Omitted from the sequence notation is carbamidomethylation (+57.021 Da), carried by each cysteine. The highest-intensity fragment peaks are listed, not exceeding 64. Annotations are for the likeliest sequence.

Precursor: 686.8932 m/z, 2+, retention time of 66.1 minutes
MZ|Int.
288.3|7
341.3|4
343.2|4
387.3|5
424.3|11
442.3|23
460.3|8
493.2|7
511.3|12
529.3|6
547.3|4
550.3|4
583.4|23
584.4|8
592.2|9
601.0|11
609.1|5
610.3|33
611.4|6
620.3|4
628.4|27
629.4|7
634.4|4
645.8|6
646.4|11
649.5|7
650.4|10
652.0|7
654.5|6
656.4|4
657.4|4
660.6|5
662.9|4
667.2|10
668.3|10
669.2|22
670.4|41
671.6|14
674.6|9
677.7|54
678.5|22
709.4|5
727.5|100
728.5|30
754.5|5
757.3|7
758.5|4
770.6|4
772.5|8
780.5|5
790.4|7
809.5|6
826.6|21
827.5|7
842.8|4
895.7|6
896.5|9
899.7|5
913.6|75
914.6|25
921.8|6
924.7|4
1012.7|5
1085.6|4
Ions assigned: {"288.3": "y2 +LR", "387.3": "y3 +V", "583.4": "y5 +PV", "670.4": "y6 +S", "727.5": "y7 +G", "826.6": "y8 +V", "913.6": "y9 +S", "1012.7": "y10 +V", "601.0": "y12^2 +TS", "460.3": "b5", "547.3": "b6 +S", "646.4": "b7 +V", "790.4": "b9 +GS", "1085.6": "b12 +PVV", "709.4": "y7-H2O", "809.5": "y8-NH3", "895.7": "y9-H2O", "896.5": "y9-NH3", "343.2": "b4-H2O", "442.3": "b5-H2O", "529.3": "b6-H2O", "628.4": "b7-H2O", "772.5": "b9-H2O", "677.7": "parent-H2O^2", "584.4": "y5 isotope", "629.4": "b7-H2O isotope", "671.6": "y6 isotope", "728.5": "y7 isotope", "827.5": "y8 isotope", "914.6": "y9 isotope"}
First choice: TATSVSVGSPVVLR (confidence 99%)
PTMs: none | Molecular formula: C59H105N17O20 | Calculated mass: 1371.7722 Da | Precursor mass error: -0.2 ppm | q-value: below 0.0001 | Protein match: Basement membrane-specific heparan sulfate proteoglycan core protein (CGI_10021792, K1R4A6) | Position in protein: 60-73 | Organism: Magallana gigas | Residues whose order the peaks leave open: T1-A2, T3-S4, P10-V11, L13-R14

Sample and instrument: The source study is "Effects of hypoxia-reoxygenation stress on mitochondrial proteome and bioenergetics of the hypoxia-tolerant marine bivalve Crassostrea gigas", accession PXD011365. Organism: Magallana gigas. Sample conditions: material: gill mitochondria; extract: phosphoprotein-enriched mitochondrial proteins. Peptides were generated by digestion with trypsin. Fragmentation = CID. The fragment scans are low resolution (about ±0.5 m/z).